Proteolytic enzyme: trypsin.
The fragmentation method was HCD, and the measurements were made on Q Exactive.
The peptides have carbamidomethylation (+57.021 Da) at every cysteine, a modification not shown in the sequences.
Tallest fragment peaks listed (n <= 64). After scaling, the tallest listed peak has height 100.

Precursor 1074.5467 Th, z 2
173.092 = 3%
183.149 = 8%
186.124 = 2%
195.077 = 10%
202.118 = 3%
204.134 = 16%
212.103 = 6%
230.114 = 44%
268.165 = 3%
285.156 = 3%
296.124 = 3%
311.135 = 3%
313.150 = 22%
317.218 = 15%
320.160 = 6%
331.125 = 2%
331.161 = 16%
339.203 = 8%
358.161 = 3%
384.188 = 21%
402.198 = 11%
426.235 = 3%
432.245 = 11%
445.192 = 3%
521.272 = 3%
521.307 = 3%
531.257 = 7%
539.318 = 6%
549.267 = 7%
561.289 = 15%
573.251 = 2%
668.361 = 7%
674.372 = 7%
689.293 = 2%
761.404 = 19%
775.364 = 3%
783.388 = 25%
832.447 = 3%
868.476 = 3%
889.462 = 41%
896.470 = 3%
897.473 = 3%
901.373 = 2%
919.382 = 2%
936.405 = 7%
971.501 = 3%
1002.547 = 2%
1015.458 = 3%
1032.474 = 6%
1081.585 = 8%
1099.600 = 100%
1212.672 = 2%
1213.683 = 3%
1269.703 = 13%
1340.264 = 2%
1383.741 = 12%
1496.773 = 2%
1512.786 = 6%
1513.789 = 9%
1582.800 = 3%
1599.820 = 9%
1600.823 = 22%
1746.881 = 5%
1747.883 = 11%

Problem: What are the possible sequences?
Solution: TQTAFSENGLPIGASLEDLGK (99%)

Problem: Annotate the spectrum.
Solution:
204.134 → y(2)
317.218 → y(3)
432.245 → y(4)
561.289 → y(5)
674.372 → y(6)
761.404 → y(7)
832.447 → y(8)
889.462 → y(9)
1002.547 → y(10)
1099.600 → y(11)
1212.672 → y(12)
1269.703 → y(13)
1383.741 → y(14)
1512.786 → y(15)
1599.820 → y(16)
1746.881 → y(17)
230.114 → b(2)
331.161 → b(3)
402.198 → b(4)
549.267 → b(5)
936.405 → b(9)
186.124 → y(2)-H2O
1081.585 → y(11)-H2O
1582.800 → y(16)-NH3
212.103 → b(2)-H2O
313.150 → b(3)-H2O
384.188 → b(4)-H2O
531.257 → b(5)-H2O
919.382 → b(9)-NH3
202.118 → a(2)
521.272 → a(5)
173.092 → internal-TA
268.165 → internal-GLP
285.156 → internal-NGL
320.160 → internal-TAF
331.125 → internal-SEN
339.203 → internal-PIGA
358.161 → internal-LED
426.235 → internal-PIGAS
445.192 → internal-SLED
539.318 → internal-PIGASL
1213.683 → y(12) M+1
1513.789 → y(15) M+1

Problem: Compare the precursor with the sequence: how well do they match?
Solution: The calculated m/z equals 1074.5446; accordingly, the error equals +2.0 ppm.

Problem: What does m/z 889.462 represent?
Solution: What appears at m/z 889.462 is y(9), namely the last 9 residues (GASLEDLGK), charge 1+.

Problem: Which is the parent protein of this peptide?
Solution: NifU-like domain-containing protein (Cthe_1768, A3DGB0, Acetivibrio thermocellus), residues 125 to 145.

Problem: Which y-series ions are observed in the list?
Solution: y2, y3, y4, y5, y6, y7, y8, y9, y10, y11, y12, y13, y14, y15, y16 and y17.